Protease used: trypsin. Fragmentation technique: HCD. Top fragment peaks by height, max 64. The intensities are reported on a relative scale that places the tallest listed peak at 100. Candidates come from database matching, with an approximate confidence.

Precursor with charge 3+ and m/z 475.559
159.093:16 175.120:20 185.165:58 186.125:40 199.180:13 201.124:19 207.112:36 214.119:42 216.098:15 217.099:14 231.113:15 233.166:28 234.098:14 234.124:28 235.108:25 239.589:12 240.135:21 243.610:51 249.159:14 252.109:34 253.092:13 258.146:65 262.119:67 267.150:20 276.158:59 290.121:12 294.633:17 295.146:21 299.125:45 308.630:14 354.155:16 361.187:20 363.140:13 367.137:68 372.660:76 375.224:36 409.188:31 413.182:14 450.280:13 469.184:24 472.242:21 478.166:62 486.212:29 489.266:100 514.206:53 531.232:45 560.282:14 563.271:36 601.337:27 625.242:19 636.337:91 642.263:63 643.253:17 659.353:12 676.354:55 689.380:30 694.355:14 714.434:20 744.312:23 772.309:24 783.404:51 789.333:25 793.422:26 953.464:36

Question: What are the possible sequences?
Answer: GGHDFQFFNVEK - high, 99%

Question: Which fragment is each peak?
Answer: 234.098 b3-H2O | 252.109 b3 | 258.146 y2-H2O | 276.158 y2 | 361.187 internal FNV | 367.137 b4 | 375.224 y3 | 409.188 internal FFN | 472.242 y4-NH3 | 486.212 a5 | 489.266 y4 | 514.206 b5 | 625.242 b6-NH3 | 636.337 y5 | 642.263 b6 | 772.309 b7-NH3 | 783.404 y6 | 789.333 b7